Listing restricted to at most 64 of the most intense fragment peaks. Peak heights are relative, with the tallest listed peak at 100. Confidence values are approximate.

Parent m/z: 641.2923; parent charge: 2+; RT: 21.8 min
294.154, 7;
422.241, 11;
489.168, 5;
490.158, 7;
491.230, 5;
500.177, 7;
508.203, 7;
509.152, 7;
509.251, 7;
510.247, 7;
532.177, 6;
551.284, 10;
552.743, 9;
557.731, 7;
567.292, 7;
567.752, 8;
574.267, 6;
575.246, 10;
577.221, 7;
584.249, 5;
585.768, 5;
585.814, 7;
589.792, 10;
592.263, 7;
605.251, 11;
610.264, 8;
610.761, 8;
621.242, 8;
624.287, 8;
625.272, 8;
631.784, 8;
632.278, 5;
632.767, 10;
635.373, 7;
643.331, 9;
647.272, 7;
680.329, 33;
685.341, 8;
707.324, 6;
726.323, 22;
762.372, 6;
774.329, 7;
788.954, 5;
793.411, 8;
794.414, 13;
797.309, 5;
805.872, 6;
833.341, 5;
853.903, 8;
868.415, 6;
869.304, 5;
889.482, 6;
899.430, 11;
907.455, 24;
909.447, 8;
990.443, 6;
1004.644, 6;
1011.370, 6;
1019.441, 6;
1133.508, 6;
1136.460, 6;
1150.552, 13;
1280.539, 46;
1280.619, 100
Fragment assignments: 422.241 y3 +FQK; 551.284 y4 +E; 680.329 y5 +E; 793.411 y6 +L; 907.455 y7 +N; 509.251 y8-H2O²⁺; 1133.508 y9-NH3; 584.249 b5-H2O
Putative peptide: MDQNLEEFQK (prob. 99%)
Error: -0.5 ppm
Matched intensity: 16%
Backbone bonds with an ion: 5 of 9
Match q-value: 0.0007
Precursor neutral mass: 1280.570 Da

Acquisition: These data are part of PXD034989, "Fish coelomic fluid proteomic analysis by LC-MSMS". The sample: organism: Oncorhynchus mykiss. Protease for the digest: trypsin. The mass spectrometer used for acquisition was timsTOF Pro.